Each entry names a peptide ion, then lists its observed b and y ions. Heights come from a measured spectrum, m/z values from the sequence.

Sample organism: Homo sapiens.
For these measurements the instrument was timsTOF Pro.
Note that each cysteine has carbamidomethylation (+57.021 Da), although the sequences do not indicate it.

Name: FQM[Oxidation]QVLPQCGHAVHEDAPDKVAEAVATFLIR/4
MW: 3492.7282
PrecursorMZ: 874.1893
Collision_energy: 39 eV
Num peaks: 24
276.13 71 b2
401.29 84 y3
423.17 41 b3
510.30 21 y9++
548.36 13 y4
551.23 72 b4
649.40 42 y5
650.30 100 b5
720.44 88 y6
763.38 71 b6
765.44 66 y14++
800.96 54 y15++
819.51 51 y7
858.47 77 y16++
890.55 45 y8
922.99 61 y17++
1019.59 42 y9
1041.05 59 y19++
1090.63 29 y10
1153.03 35 b20++
1173.61 25 y22++
1189.69 11 y11
1253.63 41 y23++
1366.18 73 y25++

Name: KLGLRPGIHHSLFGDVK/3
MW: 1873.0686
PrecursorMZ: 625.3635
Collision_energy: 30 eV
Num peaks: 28
246.18 45 y2
361.21 44 y3
412.29 33 b4
418.23 32 y4
418.28 16 b8++
451.74 94 y8++
486.81 73 b9++
520.27 43 y9++
555.34 37 b10++
565.30 24 y5
568.39 35 b5
598.85 32 b11++
653.85 40 y12++
655.40 41 b12++
665.45 22 b6
678.38 22 y6
722.47 32 b7
728.93 35 b13++
731.90 38 y13++
765.41 42 y7
814.95 100 b15++
816.95 59 y15++
835.55 35 b8
864.49 53 b16++
873.49 24 y16++
902.47 32 y8
972.61 12 b9
1039.53 24 y9

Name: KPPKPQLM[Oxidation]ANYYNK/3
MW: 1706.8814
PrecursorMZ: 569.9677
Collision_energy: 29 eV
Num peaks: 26
226.15 68 b2
261.16 24 y2
323.21 48 b3
351.17 20 y5++
395.25 29 b7++
424.22 25 y3
451.30 22 b4
460.20 66 y7++
468.77 33 b8++
504.29 71 b9++
561.31 79 b10++
587.28 24 y4
629.30 54 y10++
642.84 36 b11++
676.41 39 b6
693.35 20 y11++
701.33 12 y5
724.37 47 b12++
741.87 100 y12++
772.36 46 y6
789.50 35 b7
790.40 100 y13++
919.40 34 y7
936.53 25 b8
1032.48 31 y8
1257.59 14 y10

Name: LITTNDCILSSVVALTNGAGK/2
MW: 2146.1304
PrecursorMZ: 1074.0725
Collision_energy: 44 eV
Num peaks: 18
204.13 45 y2
328.22 42 b3
332.19 40 y4
429.27 34 b4
446.24 49 y5
547.28 53 y6
658.34 38 b6
660.37 100 y7
731.40 86 y8
818.37 41 b7
830.47 52 y9
929.54 9 y10
931.46 26 b8
1016.57 41 y11
1103.61 20 y12
1216.69 28 y13
1317.67 45 b12
1329.77 18 y14

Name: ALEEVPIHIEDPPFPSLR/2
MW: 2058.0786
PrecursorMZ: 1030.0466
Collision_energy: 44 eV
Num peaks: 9
443.21 100 b4
472.29 71 y4
639.33 74 b6
752.42 49 b7
813.46 61 y7
889.48 62 b8
1057.53 29 y9
1246.63 48 b11
1517.81 42 y13

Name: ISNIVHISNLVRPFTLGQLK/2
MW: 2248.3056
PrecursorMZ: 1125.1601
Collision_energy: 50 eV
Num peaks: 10
260.20 75 y2
428.25 67 b4
527.32 33 b5
664.38 100 b6
777.46 89 b7
903.53 66 y8
1059.63 49 y9
1346.79 32 b12
1472.86 37 y13
1585.94 14 y14

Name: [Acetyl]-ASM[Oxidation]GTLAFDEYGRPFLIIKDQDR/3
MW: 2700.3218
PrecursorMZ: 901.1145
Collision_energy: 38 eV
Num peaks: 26
348.12 9 b3
405.14 26 b4
418.20 17 y3
500.79 51 y8++
506.19 100 b5
533.23 32 y4
619.28 49 b6
622.85 73 y10++
661.33 45 y5
690.31 63 b7
729.41 53 y12++
774.41 35 y6
810.95 35 y13++
837.38 40 b8
875.47 21 y14++
932.98 55 y15++
964.47 45 b17++
1000.58 7 y8
1006.52 65 y16++
1042.03 45 y17++
1081.45 30 b10
1098.58 71 y18++
1149.10 19 y19++
1177.61 50 y20++
1244.70 7 y10
1251.13 37 y21++

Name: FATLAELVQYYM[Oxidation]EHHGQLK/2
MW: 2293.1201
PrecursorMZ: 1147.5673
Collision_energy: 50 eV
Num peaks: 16
320.16 85 b3
433.24 45 b4
445.28 40 y4
504.28 59 b5
582.34 63 y5
633.32 69 b6
719.39 100 y6
746.41 11 b7
845.48 39 b8
848.44 40 y7
973.54 38 b9
995.47 9 y8
1158.54 63 y9
1321.60 59 y10
1449.66 53 y11
1548.73 26 y12